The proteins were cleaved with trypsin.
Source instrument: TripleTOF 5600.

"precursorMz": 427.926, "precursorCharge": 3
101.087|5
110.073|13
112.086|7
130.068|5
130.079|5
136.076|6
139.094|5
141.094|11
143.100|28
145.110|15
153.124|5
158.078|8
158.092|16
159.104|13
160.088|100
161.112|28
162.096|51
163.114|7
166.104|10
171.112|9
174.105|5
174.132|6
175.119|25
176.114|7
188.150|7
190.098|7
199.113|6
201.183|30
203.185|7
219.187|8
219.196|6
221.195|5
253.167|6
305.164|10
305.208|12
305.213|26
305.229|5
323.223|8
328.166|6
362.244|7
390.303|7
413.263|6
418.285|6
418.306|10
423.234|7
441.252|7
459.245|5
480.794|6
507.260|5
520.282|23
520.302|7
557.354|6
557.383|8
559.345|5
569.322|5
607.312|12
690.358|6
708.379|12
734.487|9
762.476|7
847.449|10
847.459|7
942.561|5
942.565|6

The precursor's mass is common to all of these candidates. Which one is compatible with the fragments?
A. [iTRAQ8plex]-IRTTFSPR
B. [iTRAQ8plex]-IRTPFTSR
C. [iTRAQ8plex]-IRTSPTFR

Option C, [iTRAQ8plex]-IRTSPTFR. Matched ions (b and y): 3 for A, 3 for B and 7 for C.

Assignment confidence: high, 99%
Annotated peaks:
  112.086 imm. R-NH3
  158.092 y1-NH3
  175.119 y1
  305.164 y2-NH3
  305.213 intact tag
  390.303 a1
  423.234 y3
  480.794 b6++
  520.282 y4
  607.312 y5
  690.358 y6-H2O
  708.379 y6
  762.476 b4
  847.449 y7-NH3
  942.565 b6-H2O